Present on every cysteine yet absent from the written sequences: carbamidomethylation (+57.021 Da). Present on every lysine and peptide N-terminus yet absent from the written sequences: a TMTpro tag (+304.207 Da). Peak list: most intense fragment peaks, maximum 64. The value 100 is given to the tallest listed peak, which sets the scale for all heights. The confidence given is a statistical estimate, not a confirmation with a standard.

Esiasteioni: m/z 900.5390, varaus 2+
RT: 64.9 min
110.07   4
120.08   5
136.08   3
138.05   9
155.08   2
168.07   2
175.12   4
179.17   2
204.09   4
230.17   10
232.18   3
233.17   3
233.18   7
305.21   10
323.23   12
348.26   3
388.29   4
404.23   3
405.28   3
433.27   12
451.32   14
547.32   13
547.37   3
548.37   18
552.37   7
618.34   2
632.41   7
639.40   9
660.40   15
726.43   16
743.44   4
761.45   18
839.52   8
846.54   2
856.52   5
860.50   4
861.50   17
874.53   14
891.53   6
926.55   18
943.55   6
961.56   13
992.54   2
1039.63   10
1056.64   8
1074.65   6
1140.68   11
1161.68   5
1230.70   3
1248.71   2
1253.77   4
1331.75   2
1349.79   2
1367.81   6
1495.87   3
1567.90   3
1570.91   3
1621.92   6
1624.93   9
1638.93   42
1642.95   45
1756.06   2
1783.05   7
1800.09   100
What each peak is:
ion	m/z
whole tag	305.21
a1	405.28
b1	433.27
y1	451.32
b2	547.32
y2	552.37
a3	632.41
y3	639.40
b3	660.40
y4	726.43
b4-H2O	743.44
b4	761.45
y5	839.52
a5	846.54
b5-H2O	856.52
b5	874.53
p-H2O^2	891.53
y6	926.55
b6-H2O	943.55
b6	961.56
y7	1039.63
b7-H2O	1056.64
b7	1074.65
y8	1140.68
b8	1161.68
b9-H2O	1230.70
b9	1248.71
y9	1253.77
b10-H2O	1331.75
y10-H2O	1349.79
y10	1367.81
Best hit: QNLTLSLSSTK
Confidence in the match: high
Modified residues: only the fixed ones | Chemical formula: C66[13C]14H140N16[15N]4O25 | Precursor error: -0.8 ppm | Intensity explained: 43% | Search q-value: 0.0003 | Measured neutral mass: 1799.063 Da | Order not fixed by the main ion series: none

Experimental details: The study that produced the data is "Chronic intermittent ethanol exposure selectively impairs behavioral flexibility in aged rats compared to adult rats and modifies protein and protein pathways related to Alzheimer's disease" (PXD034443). Source species: Rattus norvegicus. Recorded for this sample: material: hippocampus; time: aged (70 weeks old at start); tmt mix: ethanol gavage and water gavage rats; fraction: 15. Digestion protease: trypsin. Data were collected on Q Exactive HF.